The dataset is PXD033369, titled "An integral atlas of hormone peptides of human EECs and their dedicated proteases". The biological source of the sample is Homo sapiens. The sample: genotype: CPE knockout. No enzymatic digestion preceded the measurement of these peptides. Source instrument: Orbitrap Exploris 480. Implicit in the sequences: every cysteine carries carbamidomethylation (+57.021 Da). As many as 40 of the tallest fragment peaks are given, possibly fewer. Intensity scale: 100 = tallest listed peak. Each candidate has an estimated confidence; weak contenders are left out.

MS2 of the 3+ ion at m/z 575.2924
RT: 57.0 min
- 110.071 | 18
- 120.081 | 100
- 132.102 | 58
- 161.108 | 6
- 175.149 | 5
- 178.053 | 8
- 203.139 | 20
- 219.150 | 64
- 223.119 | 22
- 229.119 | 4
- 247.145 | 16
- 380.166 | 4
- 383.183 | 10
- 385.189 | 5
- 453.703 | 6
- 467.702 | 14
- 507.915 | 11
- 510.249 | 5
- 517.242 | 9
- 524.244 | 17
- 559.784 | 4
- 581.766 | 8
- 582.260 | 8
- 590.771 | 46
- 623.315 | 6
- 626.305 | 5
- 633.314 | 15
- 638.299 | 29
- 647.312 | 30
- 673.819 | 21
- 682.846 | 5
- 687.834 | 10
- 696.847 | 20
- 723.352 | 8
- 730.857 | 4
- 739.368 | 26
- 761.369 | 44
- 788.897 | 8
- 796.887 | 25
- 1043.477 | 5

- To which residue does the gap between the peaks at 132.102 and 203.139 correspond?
  With a residue mass of 71.037, alanine (A) matches the gap of 71.037.

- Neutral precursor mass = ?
  Using (m/z − 1.00728) × 3, the mass is 1722.855 Da.

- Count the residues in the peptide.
  A total of 15 residues.

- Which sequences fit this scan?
  FVNQHLCGSHLVEAL, 99%

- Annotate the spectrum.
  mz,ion
132.102,y1
203.139,y2
739.368,y13^2
788.897,y14^2
247.145,b2
626.305,b5
1043.477,b9
590.771,b10^2
647.312,b11^2
696.847,b12^2
761.369,b13^2
796.887,b14^2
730.857,y13-NH3^2
581.766,b10-H2O^2
582.260,b10-NH3^2
219.150,a2
229.119,int(VE)
380.166,int(NQH)
110.071,H immonium
120.081,F immonium

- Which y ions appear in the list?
  y1, y2, y13 and y14.

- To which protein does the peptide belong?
  Insulin, isoform 2 (INS-IGF2, F8WCM5), residues 25 to 39; number of other genes with the same peptide: 1.

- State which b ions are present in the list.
  b2, b5, b9, b10, b11, b12, b13 and b14.

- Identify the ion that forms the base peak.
  m/z 120.081 is assigned as F immonium, that is, the immonium ion of phenylalanine.